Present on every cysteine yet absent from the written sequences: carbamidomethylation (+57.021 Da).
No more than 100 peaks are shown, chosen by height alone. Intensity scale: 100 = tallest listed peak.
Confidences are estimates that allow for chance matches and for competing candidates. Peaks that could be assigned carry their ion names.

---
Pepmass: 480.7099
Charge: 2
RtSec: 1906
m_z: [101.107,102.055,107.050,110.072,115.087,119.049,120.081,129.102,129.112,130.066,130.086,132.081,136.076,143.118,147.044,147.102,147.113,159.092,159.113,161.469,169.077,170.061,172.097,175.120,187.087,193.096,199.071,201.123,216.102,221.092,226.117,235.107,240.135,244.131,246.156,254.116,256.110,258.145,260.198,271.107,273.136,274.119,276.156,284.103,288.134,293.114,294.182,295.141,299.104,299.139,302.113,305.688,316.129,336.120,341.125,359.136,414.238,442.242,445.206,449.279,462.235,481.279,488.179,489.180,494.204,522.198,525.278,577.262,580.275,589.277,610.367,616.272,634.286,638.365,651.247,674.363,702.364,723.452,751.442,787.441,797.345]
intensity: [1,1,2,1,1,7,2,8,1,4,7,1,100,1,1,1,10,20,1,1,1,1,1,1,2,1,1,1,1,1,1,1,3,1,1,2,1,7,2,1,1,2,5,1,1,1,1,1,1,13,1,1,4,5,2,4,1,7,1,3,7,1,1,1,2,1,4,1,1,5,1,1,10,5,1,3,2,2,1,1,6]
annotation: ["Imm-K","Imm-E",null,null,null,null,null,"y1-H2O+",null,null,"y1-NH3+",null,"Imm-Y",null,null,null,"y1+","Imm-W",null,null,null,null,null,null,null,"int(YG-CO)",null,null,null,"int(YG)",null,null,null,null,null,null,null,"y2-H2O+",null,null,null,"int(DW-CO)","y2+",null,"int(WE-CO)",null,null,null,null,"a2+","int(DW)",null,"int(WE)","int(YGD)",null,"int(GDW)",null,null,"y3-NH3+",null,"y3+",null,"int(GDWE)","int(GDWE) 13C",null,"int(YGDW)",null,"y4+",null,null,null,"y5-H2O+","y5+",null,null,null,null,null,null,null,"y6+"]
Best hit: YYGDWEK (confidence 99%)
PTMs: none | Molecular formula: C46H57N9O14 | Cleavages seen: 6 of 6 | Source protein: Peptidase M16 domain-containing protein (TPE_0593, S6A825) | Residues whose order the peaks leave open: none

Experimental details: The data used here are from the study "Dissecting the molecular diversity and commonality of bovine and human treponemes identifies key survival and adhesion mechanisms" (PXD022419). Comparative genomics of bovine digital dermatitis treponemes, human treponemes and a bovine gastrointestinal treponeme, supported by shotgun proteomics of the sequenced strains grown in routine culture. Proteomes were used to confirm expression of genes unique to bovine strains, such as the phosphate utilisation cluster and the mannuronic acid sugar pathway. Sample details: organism: Treponema pedis; material: cell pellet. Peptides were produced with trypsin as the protease. Tandem mass spectra were obtained on Q Exactive.